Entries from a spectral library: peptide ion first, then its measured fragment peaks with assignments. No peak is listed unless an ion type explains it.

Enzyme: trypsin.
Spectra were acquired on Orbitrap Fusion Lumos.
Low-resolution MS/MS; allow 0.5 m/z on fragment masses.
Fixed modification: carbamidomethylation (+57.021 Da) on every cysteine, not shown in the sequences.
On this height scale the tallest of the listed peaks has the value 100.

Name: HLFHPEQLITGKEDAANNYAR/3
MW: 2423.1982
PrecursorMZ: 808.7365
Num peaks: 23
110.07 100 immonium H
136.10 14 immonium Y
175.21 15 y1+
223.18 37 a2+
246.22 10 y2+
251.10 15 b2+
409.26 13 y3+
468.19 32 b12+++
535.23 56 b4+
536.28 19 b4+ M+1
637.40 31 b11++ or y5+
655.60 16 y12++
708.33 34 y6+
709.26 9 y6+ M+1
712.12 11 y13++
761.40 16 b6+ or y7-H2O+
779.30 70 y7+
780.34 32 y7+ M+1
861.38 9 a7+
889.38 58 b7+
890.36 35 b7+ M+1
894.38 49 y8+
895.31 30 y8+ M+1
Probability: 99%